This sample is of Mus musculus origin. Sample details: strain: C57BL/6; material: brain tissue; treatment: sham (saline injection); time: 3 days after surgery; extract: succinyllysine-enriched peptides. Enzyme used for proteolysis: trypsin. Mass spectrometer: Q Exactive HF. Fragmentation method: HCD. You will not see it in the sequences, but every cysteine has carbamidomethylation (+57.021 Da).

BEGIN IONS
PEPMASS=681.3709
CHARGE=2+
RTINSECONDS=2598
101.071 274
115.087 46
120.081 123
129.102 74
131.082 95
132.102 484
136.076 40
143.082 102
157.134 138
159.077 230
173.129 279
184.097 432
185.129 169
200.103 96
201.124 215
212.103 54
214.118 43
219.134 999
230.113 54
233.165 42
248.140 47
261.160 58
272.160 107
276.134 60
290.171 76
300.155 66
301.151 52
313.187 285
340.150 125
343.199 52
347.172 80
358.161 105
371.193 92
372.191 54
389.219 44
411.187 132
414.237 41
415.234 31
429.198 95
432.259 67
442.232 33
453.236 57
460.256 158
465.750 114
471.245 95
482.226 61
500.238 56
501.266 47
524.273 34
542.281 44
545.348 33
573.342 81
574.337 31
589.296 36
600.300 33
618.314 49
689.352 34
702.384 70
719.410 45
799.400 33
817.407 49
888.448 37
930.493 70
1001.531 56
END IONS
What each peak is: y1 +L = 132.102, y2 +S = 219.134, y3 +A = 290.171, b2 +LA = 185.129, b3 +Q = 313.187, b4 +F = 460.256, b5 +I = 573.342, b6 +E = 702.384, b7 +K[Succinyl] = 930.493, b7++ = 465.750, b8 +A = 1001.531, b8++ = 501.266, y2-H2O = 201.124, y3-H2O = 272.160, y4-H2O = 343.199, y5-H2O = 414.237, a2 = 157.134, a4 = 432.259, a5 = 545.348, internal-AA-CO = 115.087, internal-AS-CO = 131.082, internal-AA = 143.082, internal-AS = 159.077, internal-AQ = 200.103, internal-AAS-H2O = 212.103, internal-AAA = 214.118, internal-AAS = 230.113, internal-FI-CO = 233.165, internal-QF-CO = 248.140, internal-FI = 261.160, internal-QF = 276.134, internal-K[Succinyl]A = 300.155, internal-AAAS = 301.151, internal-EK[Succinyl]-H2O = 340.150, internal-AQF = 347.172, internal-EK[Succinyl] = 358.161, internal-K[Succinyl]AA = 371.193, internal-QFI = 389.219, internal-EK[Succinyl]A-H2O = 411.187, internal-EK[Succinyl]A = 429.198, internal-K[Succinyl]AAA = 442.232, internal-IEK[Succinyl]-H2O = 453.236, internal-IEK[Succinyl] = 471.245, internal-EK[Succinyl]AA = 500.238, internal-IEK[Succinyl]A = 542.281, internal-FIEK[Succinyl] = 618.314, imm. Q = 101.071, imm. F = 120.081
First choice: LAQFIEK[Succinyl]AAASL [0.99]
Chemical formula: C62H100N14O20
Theoretical neutral mass: 1360.7238 Da
Precursor mass error: +2.5 ppm
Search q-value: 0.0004
From protein: Pterin-4-alpha-carbinolamine dehydratase 2 (Pcbd2, Q9CZL5)
Protein positions: 125-136
Precursor neutral mass: 1360.727 Da